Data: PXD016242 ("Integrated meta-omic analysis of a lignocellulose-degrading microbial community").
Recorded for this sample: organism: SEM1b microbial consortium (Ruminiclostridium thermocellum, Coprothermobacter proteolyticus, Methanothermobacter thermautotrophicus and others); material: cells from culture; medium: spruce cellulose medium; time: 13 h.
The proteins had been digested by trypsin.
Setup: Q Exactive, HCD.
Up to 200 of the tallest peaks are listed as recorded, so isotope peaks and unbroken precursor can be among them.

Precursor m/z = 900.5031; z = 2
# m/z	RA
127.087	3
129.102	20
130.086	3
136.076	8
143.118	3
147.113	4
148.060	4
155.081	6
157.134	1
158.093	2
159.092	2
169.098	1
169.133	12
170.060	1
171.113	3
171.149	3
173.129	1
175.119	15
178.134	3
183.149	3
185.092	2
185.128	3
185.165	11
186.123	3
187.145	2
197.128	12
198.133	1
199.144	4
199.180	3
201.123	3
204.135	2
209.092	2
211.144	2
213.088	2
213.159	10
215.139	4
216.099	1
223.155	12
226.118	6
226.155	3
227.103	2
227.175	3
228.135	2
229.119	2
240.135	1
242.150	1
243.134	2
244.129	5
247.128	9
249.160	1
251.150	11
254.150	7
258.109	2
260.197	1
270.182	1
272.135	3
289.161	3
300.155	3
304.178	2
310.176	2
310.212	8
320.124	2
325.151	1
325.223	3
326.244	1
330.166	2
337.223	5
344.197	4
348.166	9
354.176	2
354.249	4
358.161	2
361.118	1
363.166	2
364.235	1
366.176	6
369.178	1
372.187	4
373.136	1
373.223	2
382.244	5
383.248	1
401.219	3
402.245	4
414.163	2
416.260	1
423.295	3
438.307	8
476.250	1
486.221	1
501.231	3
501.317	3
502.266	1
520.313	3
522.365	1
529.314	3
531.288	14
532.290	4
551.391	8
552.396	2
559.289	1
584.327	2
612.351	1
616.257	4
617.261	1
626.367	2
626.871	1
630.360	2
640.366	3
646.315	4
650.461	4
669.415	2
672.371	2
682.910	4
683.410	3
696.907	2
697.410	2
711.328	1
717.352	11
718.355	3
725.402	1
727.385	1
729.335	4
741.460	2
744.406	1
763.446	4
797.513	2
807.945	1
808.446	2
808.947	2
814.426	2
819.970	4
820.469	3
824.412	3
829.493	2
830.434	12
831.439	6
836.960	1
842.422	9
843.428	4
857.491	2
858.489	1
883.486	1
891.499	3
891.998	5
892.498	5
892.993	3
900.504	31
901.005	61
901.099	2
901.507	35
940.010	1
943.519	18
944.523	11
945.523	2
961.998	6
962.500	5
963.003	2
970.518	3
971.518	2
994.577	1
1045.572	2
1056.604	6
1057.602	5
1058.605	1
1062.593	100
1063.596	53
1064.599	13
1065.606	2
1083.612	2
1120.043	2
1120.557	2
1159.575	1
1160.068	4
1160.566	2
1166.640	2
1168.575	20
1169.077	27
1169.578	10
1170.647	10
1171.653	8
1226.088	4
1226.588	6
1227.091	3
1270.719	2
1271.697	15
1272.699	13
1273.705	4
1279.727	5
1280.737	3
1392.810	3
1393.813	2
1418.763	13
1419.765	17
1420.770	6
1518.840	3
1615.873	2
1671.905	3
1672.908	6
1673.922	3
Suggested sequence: KGPVFTNILLADEINR, probability 0.99
Molecular formula: C81H134N22O24 | Calculated monoisotopic mass: 1798.9941 Da | Bonds covered: 14 of 15 | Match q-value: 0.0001 | Measured neutral mass: 1798.992 Da
Labelled peaks: 158.093 is y(1)-NH3; 169.098 is b(2)-NH3; 175.119 is y(1); 186.123 is b(2); 254.150 is int(GPV); 272.135 is y(2)-NH3; 289.161 is y(2); 300.155 is int(LAD); 344.197 is int(PVF); 354.249 is a(4); 358.161 is int(DEI); 363.166 is int(FTN); 364.235 is b(4)-H2O; 382.244 is b(4); 383.248 is b(4) M+1; 401.219 is int(GPVF); 402.245 is y(3); 476.250 is int(FTNI); 501.317 is a(5); 529.314 is b(5); 531.288 is y(4); 532.290 is y(4) M+1; 559.289 is int(PVFTN); 612.351 is b(6)-H2O; 630.360 is b(6); 646.315 is y(5); 672.371 is int(PVFTNI); 717.352 is y(6); 718.355 is y(6) M+1; 744.406 is b(7); 807.945 is y(14)^2; 808.446 is y(14)^2 M+1; 808.947 is y(14)^2 M+2; 829.493 is a(8); 830.434 is y(7); 831.439 is y(7) M+1; 857.491 is b(8); 858.489 is b(8) M+1; 891.499 is parent-H2O^2; 891.998 is parent-NH3^2; 892.498 is parent-NH3^2 M+1; 892.993 is parent-NH3^2 M+2; 900.504 is parent^2; 901.005 is parent^2 M+1; 901.507 is parent^2 M+2; 943.519 is y(8); 944.523 is y(8) M+1; 945.523 is y(8) M+2; 1056.604 is y(9); 1057.602 is y(9) M+1; 1058.605 is y(9) M+2; 1170.647 is y(10); 1171.653 is y(10) M+1; 1271.697 is y(11); 1272.699 is y(11) M+1; 1273.705 is y(11) M+2; 1418.763 is y(12); 1419.765 is y(12) M+1; 1420.770 is y(12) M+2; 1671.905 is y(15); 1672.908 is y(15) M+1; 1673.922 is y(15) M+2